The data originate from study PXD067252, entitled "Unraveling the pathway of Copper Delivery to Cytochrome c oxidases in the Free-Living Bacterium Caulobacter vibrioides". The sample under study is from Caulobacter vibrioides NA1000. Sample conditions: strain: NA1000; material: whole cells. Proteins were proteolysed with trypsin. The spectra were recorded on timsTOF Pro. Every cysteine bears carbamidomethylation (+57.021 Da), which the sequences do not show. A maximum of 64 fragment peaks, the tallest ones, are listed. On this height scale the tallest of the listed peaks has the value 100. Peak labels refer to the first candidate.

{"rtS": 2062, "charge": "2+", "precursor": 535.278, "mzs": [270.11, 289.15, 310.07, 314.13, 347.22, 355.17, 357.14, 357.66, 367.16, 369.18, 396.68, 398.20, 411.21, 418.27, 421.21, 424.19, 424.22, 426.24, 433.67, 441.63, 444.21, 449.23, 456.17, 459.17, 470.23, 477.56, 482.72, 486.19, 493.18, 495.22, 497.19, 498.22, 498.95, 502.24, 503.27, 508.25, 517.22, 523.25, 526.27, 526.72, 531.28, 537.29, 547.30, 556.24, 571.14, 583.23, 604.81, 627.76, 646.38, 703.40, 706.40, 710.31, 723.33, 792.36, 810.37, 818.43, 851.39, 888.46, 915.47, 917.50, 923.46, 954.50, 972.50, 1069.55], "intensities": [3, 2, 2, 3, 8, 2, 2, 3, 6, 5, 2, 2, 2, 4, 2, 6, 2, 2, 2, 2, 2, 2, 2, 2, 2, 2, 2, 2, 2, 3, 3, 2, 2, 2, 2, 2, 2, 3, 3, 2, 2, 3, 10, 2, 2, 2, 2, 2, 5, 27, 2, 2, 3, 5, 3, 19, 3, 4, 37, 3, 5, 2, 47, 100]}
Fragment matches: 270.11 internal GPD, 347.22 y3, 367.16 b4, 369.18 internal PDGV, 418.27 y4, 424.19 b5, 449.23 y9-H2O²⁺, 498.22 internal PDGVE, 523.25 b6, 526.27 parent-H2O²⁺, 547.30 y5, 646.38 y6, 703.40 y7, 723.33 b8, 792.36 b9-H2O, 810.37 b9, 818.43 y8, 915.47 y9, 923.46 b10, 954.50 y10-H2O, 972.50 y10, 1069.55 parent
Assignment: PGPDGVEASLK
Estimated confidence: 0.99
Other contenders: -
Mods: none; Molecular formula: C46H76N12O17; Monoisotopic mass: 1068.5451 Da; Share of listed intensity explained: 78%; Bond coverage: 10 of 10; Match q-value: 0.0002; Measured neutral mass: 1068.541 Da; Order not shown by the fragments: none